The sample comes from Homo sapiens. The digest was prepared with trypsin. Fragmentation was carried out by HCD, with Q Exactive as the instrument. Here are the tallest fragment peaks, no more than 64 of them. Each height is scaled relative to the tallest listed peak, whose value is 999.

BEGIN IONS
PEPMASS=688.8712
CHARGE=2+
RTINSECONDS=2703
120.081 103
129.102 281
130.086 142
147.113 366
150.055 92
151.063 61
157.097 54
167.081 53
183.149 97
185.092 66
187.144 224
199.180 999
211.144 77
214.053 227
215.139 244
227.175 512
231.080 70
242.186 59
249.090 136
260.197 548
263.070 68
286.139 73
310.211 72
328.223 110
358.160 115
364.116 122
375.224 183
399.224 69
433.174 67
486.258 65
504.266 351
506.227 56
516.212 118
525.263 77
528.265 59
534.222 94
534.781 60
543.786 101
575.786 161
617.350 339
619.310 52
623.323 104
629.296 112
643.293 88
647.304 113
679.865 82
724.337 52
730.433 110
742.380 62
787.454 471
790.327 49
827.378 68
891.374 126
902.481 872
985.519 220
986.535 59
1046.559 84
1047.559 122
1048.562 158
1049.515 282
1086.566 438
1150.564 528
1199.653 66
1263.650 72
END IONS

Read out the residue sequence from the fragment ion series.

The neutral mass calculated from the precursor m/z 688.8712 and charge 2+ is 1375.728 Da.

y ladder (C-terminus first), start = water + proton (19.018):
y1 147.113: +128.095 = K
y2 260.197: +113.084 = L/I
y3 375.224: +115.027 = D
y4 504.266: +129.042 = E
y5 617.350: +113.084 = L/I
y6 730.433: +113.083 = L/I
y7 787.454: +57.021 = G
y8 902.481: +115.027 = D
y9 1049.515: +147.034 = M(+15.99)
y10 1150.564: +101.049 = T
y11 1263.650: +113.086 = L/I
Difference between MH+ and the last y ion: 113.09 = L/I

b series (read from the N-terminus; start 1.007, a proton):
b2 227.175: +226.168 = possibly L/I + L/I
b3 328.223: +101.048 = T
b(n) 647.304: +319.081 = an unresolved gap

Spectrum assigned to ILTM[Oxidation]DGLIEDIK (calc. 1375.727 Da). The ladders do not distinguish L from I.

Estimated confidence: firm, 99%
Matched peaks:
129.102	y1-H2O
130.086	y1-NH3
147.113	y1
187.144	int LT-CO
199.180	a2
215.139	int LT
227.175	b2
231.080	int TM[Oxidation]-H2O
242.186	y2-H2O
249.090	int TM[Oxidation]
260.197	y2
263.070	int M[Oxidation]D
286.139	int DGL
310.211	b3-H2O
328.223	b3
358.160	int IED
364.116	int TM[Oxidation]D
375.224	y3
399.224	int DGLI
433.174	int M[Oxidation]DGL
486.258	y4-H2O
504.266	y4
525.263	y9++
543.786	y10-CH4SO++
575.786	y10++
617.350	y5
619.310	a6
623.323	y11-H2O++
629.296	b6-H2O
647.304	b6
679.865	parent-H2O++
730.433	y6
742.380	b7-H2O
787.454	y7
902.481	y8
985.519	y9-CH4SO
1049.515	y9
1086.566	y10-CH4SO
1150.564	y10
1199.653	y11-CH4SO
1263.650	y11